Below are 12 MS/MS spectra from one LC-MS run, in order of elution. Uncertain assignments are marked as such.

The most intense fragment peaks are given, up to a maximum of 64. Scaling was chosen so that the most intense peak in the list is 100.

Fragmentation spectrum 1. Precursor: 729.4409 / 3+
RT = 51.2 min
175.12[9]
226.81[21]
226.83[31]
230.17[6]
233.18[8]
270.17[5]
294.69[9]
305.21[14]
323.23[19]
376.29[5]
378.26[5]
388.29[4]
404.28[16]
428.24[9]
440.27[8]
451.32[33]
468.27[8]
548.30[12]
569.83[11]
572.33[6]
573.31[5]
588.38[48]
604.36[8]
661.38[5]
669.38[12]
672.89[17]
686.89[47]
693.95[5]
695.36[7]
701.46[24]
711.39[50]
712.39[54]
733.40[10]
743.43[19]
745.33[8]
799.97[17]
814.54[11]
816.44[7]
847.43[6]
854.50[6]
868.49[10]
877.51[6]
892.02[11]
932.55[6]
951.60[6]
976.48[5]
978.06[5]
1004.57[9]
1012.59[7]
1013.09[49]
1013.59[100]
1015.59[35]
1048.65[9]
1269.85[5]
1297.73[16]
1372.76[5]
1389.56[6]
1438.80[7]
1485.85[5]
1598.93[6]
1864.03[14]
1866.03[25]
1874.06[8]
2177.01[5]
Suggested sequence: NVMNRPDIK[+304.2071]ILHK[+304.2071] (prob. 0.55)
Precursor neutral mass: 2185.301 Da
Fragment assignments: [(294.69, "y2++"), (305.21, "intact tag"), (451.32, "y1"), (588.38, "y2"), (686.89, "b9++"), (701.46, "y3"), (743.43, "b10++"), (799.97, "b11++"), (814.54, "y4"), (868.49, "b12++"), (1372.76, "b9"), (1485.85, "b10"), (1598.93, "b11")]

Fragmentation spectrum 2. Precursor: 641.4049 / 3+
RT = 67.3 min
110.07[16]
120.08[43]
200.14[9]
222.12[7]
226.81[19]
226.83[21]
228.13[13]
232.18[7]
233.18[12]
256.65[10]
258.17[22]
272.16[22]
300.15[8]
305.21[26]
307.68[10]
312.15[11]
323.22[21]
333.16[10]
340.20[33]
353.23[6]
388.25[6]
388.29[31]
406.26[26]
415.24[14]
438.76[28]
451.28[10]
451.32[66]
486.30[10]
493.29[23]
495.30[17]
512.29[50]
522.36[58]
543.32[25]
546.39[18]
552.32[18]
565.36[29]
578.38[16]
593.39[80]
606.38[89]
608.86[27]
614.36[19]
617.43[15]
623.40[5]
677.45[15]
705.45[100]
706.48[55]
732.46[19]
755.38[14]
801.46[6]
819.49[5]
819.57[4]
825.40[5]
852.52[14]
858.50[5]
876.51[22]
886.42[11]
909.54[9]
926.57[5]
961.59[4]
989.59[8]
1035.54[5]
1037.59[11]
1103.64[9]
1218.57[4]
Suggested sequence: K[+304.2071]LADSGLNIIAAK[+304.2071] (prob. 0.95)
Precursor error: +3.7 ppm
Cleavages seen: 11 of 12
Precursor neutral mass: 1921.193 Da
Residues the ladder does not order: K1-L2
Fragment assignments: [(300.15, "internal-LAD"), (305.21, "intact tag"), (438.76, "b6++"), (451.32, "y1"), (486.30, "b7-H2O++"), (495.30, "b7++"), (522.36, "y2"), (543.32, "b8-H2O++"), (546.39, "b2"), (552.32, "b8++"), (593.39, "y3"), (608.86, "b9++"), (617.43, "b3"), (706.48, "y4"), (732.46, "b4"), (819.49, "b5"), (819.57, "y5"), (858.50, "b6-H2O"), (876.51, "b6"), (961.59, "parent++"), (989.59, "b7"), (1103.64, "b8")]

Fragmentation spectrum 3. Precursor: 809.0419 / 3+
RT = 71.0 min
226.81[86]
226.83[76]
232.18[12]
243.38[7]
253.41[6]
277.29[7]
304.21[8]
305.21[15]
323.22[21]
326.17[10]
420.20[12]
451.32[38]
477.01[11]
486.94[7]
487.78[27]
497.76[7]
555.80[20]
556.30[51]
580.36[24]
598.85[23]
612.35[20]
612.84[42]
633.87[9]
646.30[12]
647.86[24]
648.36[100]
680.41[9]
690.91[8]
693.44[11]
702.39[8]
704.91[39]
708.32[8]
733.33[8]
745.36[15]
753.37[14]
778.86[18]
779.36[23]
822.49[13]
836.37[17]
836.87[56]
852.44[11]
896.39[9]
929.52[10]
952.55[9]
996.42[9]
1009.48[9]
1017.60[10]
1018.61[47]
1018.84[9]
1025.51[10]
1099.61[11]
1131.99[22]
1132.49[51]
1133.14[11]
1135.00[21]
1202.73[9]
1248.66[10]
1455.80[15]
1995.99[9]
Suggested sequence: [+304.2071]-EGFDDRDFEIYSPEMGGR selected as M+1 (prob. 0.90)
Cleavages seen: 7 of 17
Source protein: Aerobactin siderophore biosynthesis protein iucA (iucA, Q6MMQ0)
Precursor neutral mass: 2424.104 Da (M+1 peak)
Residues the ladder does not order: E1-D4, R6-E9, P13-E14, M15-R18
Fragment assignments: [(305.21, "intact tag"), (420.20, "y4"), (646.30, "y6"), (708.32, "b9++"), (733.33, "y7"), (753.37, "b4"), (778.86, "y13++"), (779.36, "y13++ isotope"), (836.37, "y14++"), (836.87, "y14++ isotope"), (896.39, "y8"), (1009.48, "y9")]

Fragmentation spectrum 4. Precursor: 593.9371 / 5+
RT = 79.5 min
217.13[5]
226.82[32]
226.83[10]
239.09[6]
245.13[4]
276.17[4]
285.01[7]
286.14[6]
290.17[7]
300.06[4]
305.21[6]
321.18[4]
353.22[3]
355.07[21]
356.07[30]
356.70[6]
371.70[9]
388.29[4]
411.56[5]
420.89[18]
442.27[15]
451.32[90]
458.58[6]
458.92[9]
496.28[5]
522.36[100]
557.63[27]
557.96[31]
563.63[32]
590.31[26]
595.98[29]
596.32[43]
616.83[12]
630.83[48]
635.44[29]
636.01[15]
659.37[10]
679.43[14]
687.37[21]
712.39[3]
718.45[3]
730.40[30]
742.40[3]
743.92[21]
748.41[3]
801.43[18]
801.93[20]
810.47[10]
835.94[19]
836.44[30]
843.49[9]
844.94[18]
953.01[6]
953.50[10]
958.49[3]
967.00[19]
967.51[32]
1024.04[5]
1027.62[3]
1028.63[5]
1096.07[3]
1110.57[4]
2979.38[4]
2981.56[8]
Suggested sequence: [+304.2071]-HHYGPQVHIIDSPFLN[+0.9840]GLLAK[+304.2071] (prob. 0.85)
Precursor error: +0.7 ppm
Cleavages seen: 13 of 20
Source protein: Phosphoribosyltransferase domain-containing protein (Bd3218, Q6MIE3)
Precursor neutral mass: 2964.649 Da
Residues the ladder does not order: G4-H8, L15-L18
Fragment assignments: [(217.13, "internal-PF-CO"), (245.13, "internal-PF"), (286.14, "internal-LN[+0.9840]G"), (290.17, "b2++"), (305.21, "intact tag"), (371.70, "b3++"), (420.89, "b8+++"), (442.27, "b1"), (451.32, "y1"), (458.58, "b9+++"), (458.92, "b9+++ isotope"), (496.28, "b10+++"), (522.36, "y2"), (563.63, "b12+++"), (595.98, "b13+++"), (596.32, "b13+++ isotope"), (630.83, "b8++"), (635.44, "y3"), (687.37, "b9++"), (742.40, "b3"), (743.92, "b10++"), (801.43, "b11++"), (801.93, "b11++ isotope"), (835.94, "b12-H2O++"), (836.44, "b12-H2O++ isotope"), (844.94, "b12++"), (958.49, "b14-NH3++"), (967.00, "b14++"), (967.51, "b14++ isotope")]

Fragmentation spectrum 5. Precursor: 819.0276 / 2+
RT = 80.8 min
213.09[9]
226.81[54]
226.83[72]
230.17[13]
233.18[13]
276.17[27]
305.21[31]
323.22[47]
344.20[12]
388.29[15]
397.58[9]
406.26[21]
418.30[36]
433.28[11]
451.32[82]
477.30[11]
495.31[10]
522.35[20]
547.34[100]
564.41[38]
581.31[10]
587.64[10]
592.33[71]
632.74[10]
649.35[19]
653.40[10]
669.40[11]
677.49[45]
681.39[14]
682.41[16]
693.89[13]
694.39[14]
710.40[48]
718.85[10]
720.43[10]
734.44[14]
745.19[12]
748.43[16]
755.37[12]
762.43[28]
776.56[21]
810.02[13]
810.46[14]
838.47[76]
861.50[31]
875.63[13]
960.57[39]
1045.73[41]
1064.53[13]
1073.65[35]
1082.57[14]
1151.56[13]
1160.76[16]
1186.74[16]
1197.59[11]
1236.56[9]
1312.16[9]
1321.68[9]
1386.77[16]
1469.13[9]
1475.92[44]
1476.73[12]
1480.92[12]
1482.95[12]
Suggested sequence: [+304.2071]-TAN[+0.9840]GIVVLIK[+304.2071] (prob. 0.99)
Precursor error: -0.8 ppm
Cleavages seen: 9 of 9
Source protein: Large ribosomal subunit protein bL25 (rplY, Q6MJR4)
Precursor neutral mass: 1636.041 Da
Residues the ladder does not order: none
Fragment assignments: [(305.21, "intact tag"), (406.26, "b1"), (451.32, "y1"), (477.30, "b2"), (564.41, "y2"), (592.33, "b3"), (649.35, "b4"), (677.49, "y3"), (734.44, "a5"), (762.43, "b5"), (776.56, "y4"), (810.02, "parent-H2O++"), (861.50, "b6"), (875.63, "y5"), (960.57, "b7"), (1045.73, "y7"), (1073.65, "b8"), (1160.76, "y8"), (1186.74, "b9")]

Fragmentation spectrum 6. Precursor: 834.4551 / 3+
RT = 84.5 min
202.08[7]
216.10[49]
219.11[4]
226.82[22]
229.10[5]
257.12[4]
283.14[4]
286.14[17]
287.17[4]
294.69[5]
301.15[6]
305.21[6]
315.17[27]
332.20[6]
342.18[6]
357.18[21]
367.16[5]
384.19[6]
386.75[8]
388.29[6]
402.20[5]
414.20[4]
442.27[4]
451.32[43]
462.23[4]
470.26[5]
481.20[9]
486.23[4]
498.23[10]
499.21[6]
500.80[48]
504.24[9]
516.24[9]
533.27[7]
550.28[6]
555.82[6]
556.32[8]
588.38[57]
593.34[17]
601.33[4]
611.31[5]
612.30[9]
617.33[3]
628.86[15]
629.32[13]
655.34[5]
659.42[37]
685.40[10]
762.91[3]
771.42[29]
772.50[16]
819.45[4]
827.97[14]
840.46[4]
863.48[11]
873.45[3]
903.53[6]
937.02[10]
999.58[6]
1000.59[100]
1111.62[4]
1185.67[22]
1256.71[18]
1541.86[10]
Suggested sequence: TNVSNIFAIGDIAGQPMLAHK[+304.2071] (prob. 0.99)
Precursor error: +0.1 ppm
Cleavages seen: 17 of 20
Source protein: Dihydrolipoyl dehydrogenase (pdhD, Q6MPR7)
Precursor neutral mass: 2500.343 Da
Residues the ladder does not order: T1-N2, G10-D11, G14-Q15
Fragment assignments: [(202.08, "internal-SN"), (216.10, "b2"), (219.11, "internal-FA"), (229.10, "internal-PM"), (257.12, "internal-AGQ"), (283.14, "internal-GQP"), (286.14, "internal-IGD"), (287.17, "a3"), (294.69, "y2++"), (301.15, "internal-NVS"), (305.21, "intact tag"), (315.17, "b3"), (332.20, "internal-IFA"), (342.18, "internal-PML"), (357.18, "internal-AIGD"), (384.19, "b4-H2O"), (386.75, "y4++"), (402.20, "b4"), (451.32, "y1"), (462.23, "internal-SNIF"), (498.23, "b5-H2O"), (499.21, "b5-NH3"), (500.80, "y6++"), (516.24, "b5"), (550.28, "internal-PMLAH"), (556.32, "y7-NH3++"), (588.38, "y2"), (593.34, "y8++"), (601.33, "a6"), (611.31, "b6-H2O"), (612.30, "b6-NH3"), (628.86, "y9++"), (629.32, "b6"), (659.42, "y3"), (685.40, "y10++"), (762.91, "y12-NH3++"), (771.42, "y12++"), (772.50, "y4"), (819.45, "y13-NH3++"), (827.97, "y13++"), (863.48, "y14++"), (903.53, "y5"), (937.02, "y15++"), (1000.59, "y6"), (1111.62, "y7-NH3"), (1185.67, "y8"), (1256.71, "y9")]

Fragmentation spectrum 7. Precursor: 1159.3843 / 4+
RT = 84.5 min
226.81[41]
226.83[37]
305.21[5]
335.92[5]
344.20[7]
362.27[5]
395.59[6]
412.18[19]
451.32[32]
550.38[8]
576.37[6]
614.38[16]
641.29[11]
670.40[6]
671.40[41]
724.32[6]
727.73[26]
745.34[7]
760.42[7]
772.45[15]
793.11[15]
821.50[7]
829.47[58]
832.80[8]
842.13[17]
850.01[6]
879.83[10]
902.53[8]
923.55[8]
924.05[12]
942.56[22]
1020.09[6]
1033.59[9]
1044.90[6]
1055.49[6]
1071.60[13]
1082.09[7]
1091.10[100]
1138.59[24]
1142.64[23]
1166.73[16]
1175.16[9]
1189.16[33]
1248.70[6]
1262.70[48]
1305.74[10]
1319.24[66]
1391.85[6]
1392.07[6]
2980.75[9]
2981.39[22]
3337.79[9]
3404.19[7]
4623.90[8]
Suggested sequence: [+304.2071]-GTIASK[+304.2071]PAGLHGFGYDPVFIPEGQTQTLAELGTGYK[+304.2071] selected as M+1 (prob. 0.98)
Cleavages seen: 19 of 35
Source protein: dITP/XTP pyrophosphatase (Bd2701, Q6MJR8)
Precursor neutral mass: 4633.508 Da (M+1 peak)
Residues the ladder does not order: G1-I3, A4-K6, P7-G9, L10-H11, G14-Y15, P17-V18, P21-L28
Fragment assignments: [(305.21, "intact tag"), (344.20, "internal-PVF"), (412.18, "internal-PEGQ"), (451.32, "y1"), (576.37, "b3"), (614.38, "y2"), (641.29, "internal-PEGQTQ"), (671.40, "y3"), (727.73, "b16+++"), (772.45, "y4"), (793.11, "b18+++"), (821.50, "b11++"), (829.47, "y5"), (842.13, "b19+++"), (850.01, "b12++"), (879.83, "b20+++"), (923.55, "b13++"), (924.05, "b13++ isotope"), (942.56, "y6"), (1033.59, "b15++"), (1071.60, "y7"), (1082.09, "b16-H2O++"), (1091.10, "b16++"), (1142.64, "y8"), (1166.73, "b6"), (1189.16, "b18++"), (1262.70, "b19++"), (1319.24, "b20++"), (1391.85, "b9")]

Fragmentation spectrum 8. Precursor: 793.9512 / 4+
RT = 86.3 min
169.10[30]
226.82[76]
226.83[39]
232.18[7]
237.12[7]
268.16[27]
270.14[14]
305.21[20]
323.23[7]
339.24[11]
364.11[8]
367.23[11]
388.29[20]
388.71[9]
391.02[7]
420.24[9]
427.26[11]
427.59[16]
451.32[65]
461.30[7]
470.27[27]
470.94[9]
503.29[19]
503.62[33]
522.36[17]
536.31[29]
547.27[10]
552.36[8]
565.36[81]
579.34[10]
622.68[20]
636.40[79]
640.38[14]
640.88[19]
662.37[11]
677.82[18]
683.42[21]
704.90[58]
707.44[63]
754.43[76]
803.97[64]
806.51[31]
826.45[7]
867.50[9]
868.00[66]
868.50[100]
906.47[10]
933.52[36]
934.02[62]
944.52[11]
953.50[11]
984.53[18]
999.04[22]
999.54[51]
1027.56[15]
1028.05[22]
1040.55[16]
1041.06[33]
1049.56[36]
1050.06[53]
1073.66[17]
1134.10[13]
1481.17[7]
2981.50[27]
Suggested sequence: [+304.2071]-DIEGGAK[+304.2071]EVVQMMTPAVVAANK[+304.2071] selected as M+2 (prob. 0.99)
Cleavages seen: 15 of 21
Source protein: Electron transfer flavoprotein subunit beta (etfB, Q6MRQ2)
Precursor neutral mass: 3171.776 Da (M+2 peak)
Residues the ladder does not order: I2-E3, G4-K7, P15-V17
Fragment assignments: [(169.10, "internal-PA"), (268.16, "internal-PAV"), (270.14, "internal-TPA"), (305.21, "intact tag"), (367.23, "internal-PAVV"), (420.24, "b1"), (451.32, "y1"), (565.36, "y2"), (636.40, "y3"), (640.38, "b7++"), (640.88, "b7++ isotope"), (662.37, "b3"), (704.90, "b8++"), (707.44, "y4"), (754.43, "b9++"), (803.97, "b10++"), (806.51, "y5"), (868.00, "b11++"), (868.50, "b11++ isotope"), (933.52, "b12++"), (934.02, "b12++ isotope"), (999.04, "b13++"), (999.54, "b13++ isotope"), (1040.55, "b14-H2O++"), (1041.06, "b14-H2O++ isotope"), (1049.56, "b14++"), (1050.06, "b14++ isotope"), (1073.66, "y8")]

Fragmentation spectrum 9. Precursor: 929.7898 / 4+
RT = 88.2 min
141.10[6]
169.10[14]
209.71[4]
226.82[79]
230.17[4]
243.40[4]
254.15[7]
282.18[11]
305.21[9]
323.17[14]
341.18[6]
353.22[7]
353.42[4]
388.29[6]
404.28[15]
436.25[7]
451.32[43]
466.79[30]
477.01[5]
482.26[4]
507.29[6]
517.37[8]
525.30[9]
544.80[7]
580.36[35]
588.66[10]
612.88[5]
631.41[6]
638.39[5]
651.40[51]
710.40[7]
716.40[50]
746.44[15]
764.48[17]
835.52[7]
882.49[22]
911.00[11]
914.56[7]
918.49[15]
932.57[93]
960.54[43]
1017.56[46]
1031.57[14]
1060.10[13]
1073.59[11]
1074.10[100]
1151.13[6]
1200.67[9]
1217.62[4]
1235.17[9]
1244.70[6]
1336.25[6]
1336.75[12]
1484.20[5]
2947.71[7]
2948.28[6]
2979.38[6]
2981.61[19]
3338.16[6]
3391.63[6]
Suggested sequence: [+304.2071]-VLNN[+0.9840]GDLGENK[+304.2071]GVNLPGVSIALPALAEK[+304.2071] (prob. 0.98)
Precursor error: -1.1 ppm
Cleavages seen: 21 of 27
Precursor neutral mass: 3715.130 Da
Residues the ladder does not order: G5-D6, G8-E9, N10-K11, P16-G17, S19-A21
Fragment assignments: [(141.10, "internal-PA-CO"), (169.10, "internal-PA"), (254.15, "internal-PGV"), (282.18, "internal-ALP"), (305.21, "intact tag"), (341.18, "internal-PGVS"), (353.22, "internal-ALPA"), (404.28, "b1"), (451.32, "y1"), (466.79, "y6++"), (482.26, "internal-PALAE"), (517.37, "b2"), (525.30, "internal-PGVSIA"), (580.36, "y2"), (631.41, "b3"), (651.40, "y3"), (746.44, "b4"), (764.48, "y4"), (835.52, "y5"), (882.49, "b11++"), (911.00, "b12++"), (914.56, "y6-H2O"), (918.49, "b6"), (932.57, "y6"), (960.54, "b13++"), (1017.56, "b14++"), (1031.57, "b7"), (1074.10, "b15++"), (1151.13, "b17++"), (1200.67, "b18++"), (1217.62, "b9"), (1235.17, "b19-H2O++"), (1336.25, "b21++"), (1336.75, "b21++ isotope")]

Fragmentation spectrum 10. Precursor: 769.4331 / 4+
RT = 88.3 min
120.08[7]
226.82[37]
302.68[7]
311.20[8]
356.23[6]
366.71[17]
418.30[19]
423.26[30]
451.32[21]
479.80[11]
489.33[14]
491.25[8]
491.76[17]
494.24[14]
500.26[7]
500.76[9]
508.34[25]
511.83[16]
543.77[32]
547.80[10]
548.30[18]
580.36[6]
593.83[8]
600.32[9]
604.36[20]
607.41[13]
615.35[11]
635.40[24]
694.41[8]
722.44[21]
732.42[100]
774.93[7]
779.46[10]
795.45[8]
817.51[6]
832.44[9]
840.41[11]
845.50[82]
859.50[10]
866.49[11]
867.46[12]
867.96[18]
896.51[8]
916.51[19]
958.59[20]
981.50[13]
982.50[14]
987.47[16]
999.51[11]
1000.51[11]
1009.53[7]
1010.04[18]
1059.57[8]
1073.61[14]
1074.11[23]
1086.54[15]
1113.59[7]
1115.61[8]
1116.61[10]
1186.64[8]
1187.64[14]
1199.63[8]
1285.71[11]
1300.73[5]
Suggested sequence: [+304.2071]-IADQLIVGGGIAN[+0.9840]TFIAAQGHDVGK[+304.2071] (prob. 0.55); or [+304.2071]-IADQLIVGGGIANTFIAAQ[+0.9840]GHDVGK[+304.2071] (prob. 0.30)
The site of the modification is ambiguous.
Precursor neutral mass: 3073.703 Da
Fragment assignments for the leading candidate: [(120.08, "imm(F)"), (418.30, "b1"), (451.32, "y1"), (489.33, "b2"), (508.34, "y2"), (593.83, "y9++"), (604.36, "b3"), (607.41, "y3"), (722.44, "y4"), (732.42, "b4"), (817.51, "a5"), (845.50, "b5"), (859.50, "y5"), (867.46, "y14++"), (867.96, "y14++ isotope"), (916.51, "y6"), (958.59, "b6"), (1009.53, "y18++"), (1115.61, "y8"), (1116.61, "y8 isotope"), (1186.64, "y9")]

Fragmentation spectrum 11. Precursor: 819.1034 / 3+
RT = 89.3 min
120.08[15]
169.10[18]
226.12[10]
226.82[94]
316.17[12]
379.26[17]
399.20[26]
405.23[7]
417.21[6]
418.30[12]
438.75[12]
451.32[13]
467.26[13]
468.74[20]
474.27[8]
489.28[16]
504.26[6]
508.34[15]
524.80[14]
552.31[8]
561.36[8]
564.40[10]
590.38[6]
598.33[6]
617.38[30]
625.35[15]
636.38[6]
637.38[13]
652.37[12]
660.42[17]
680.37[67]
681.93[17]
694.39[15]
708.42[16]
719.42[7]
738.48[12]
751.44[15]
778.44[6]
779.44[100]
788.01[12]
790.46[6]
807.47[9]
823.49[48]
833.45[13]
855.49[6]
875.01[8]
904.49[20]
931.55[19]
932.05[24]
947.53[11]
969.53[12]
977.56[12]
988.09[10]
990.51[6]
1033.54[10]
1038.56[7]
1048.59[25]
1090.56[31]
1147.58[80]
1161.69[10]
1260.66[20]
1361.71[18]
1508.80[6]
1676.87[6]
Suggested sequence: [+304.2071]-GW[+3.9949]QVPAFTLGGEATDIVVMR (prob. 0.90)
Precursor error: -0.7 ppm
Cleavages seen: 13 of 19
Precursor neutral mass: 2454.288 Da
Residues the ladder does not order: G1-W2, P5-A6, T14-D15, I16-V17, V18-R20
Fragment assignments: [(120.08, "imm(F)"), (316.17, "internal-PAF"), (405.23, "y3"), (417.21, "internal-PAFT"), (552.31, "b2"), (617.38, "y5"), (652.37, "a3"), (680.37, "b3"), (751.44, "a4"), (779.44, "b4"), (833.45, "y7"), (904.49, "y8"), (947.53, "b6"), (1033.54, "y9"), (1090.56, "y10"), (1147.58, "y11"), (1260.66, "y12"), (1361.71, "y13"), (1676.87, "y16")]

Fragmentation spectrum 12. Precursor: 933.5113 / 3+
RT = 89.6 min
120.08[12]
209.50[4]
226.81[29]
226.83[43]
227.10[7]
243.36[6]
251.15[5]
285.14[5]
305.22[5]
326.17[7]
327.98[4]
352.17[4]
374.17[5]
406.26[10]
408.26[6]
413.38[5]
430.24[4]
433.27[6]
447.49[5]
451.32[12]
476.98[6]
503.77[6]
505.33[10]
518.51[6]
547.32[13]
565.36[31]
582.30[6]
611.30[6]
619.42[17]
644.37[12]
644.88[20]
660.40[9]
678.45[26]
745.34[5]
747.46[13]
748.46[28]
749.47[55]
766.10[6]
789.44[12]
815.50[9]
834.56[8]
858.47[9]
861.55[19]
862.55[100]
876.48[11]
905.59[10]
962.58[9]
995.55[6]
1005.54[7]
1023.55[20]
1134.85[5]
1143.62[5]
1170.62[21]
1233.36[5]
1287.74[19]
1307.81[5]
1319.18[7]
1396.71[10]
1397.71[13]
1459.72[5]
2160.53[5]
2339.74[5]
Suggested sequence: [+304.2071]-QNLESFFPEIPVEFHINK[+304.2071] selected as M+2 (prob. 0.99)
Cleavages seen: 14 of 17
Precursor neutral mass: 2797.512 Da (M+2 peak)
Residues the ladder does not order: P8-E9, P11-E13
Fragment assignments: [(120.08, "imm(F)"), (305.22, "intact tag"), (326.17, "internal-PVE"), (374.17, "internal-FPE"), (408.26, "y4++"), (433.27, "b1"), (451.32, "y1"), (547.32, "b2"), (565.36, "y2"), (644.37, "y8++"), (644.88, "y8++ isotope"), (660.40, "b3"), (678.45, "y3"), (789.44, "b4"), (815.50, "y4"), (858.47, "b5-H2O"), (876.48, "b5"), (962.58, "y5"), (995.55, "y14-H2O++"), (1005.54, "b6-H2O"), (1023.55, "b6"), (1170.62, "b7"), (1287.74, "y8"), (1396.71, "b9"), (1397.71, "b9 isotope")]

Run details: Proteolysis was carried out with trypsin. Run on Orbitrap Fusion Lumos.